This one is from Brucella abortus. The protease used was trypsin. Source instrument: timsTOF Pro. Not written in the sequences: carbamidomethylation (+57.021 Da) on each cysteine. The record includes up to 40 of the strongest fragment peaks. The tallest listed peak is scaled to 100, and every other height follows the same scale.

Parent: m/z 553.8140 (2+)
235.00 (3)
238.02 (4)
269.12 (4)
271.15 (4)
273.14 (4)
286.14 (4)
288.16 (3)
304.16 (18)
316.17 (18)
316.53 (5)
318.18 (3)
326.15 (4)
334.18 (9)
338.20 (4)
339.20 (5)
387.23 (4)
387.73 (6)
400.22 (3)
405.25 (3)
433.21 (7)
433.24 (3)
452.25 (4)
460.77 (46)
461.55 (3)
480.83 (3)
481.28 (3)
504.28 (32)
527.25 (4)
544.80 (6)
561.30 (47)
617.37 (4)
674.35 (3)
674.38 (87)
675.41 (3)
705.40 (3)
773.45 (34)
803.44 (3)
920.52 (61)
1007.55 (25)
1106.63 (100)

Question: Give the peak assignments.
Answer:
  304.16 y2
  433.21 y3
  561.30 y4
  674.38 y5
  773.45 y6
  387.23 y6 2+
  920.52 y7
  460.77 y7 2+
  1007.55 y8
  504.28 y8 2+
  334.18 b3
  433.24 b4
  452.25 y7-NH3 2+
  316.17 b3-H2O
  405.25 a4
  1106.63 precursor

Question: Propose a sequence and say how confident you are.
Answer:
* VSFVLKEER: 0.99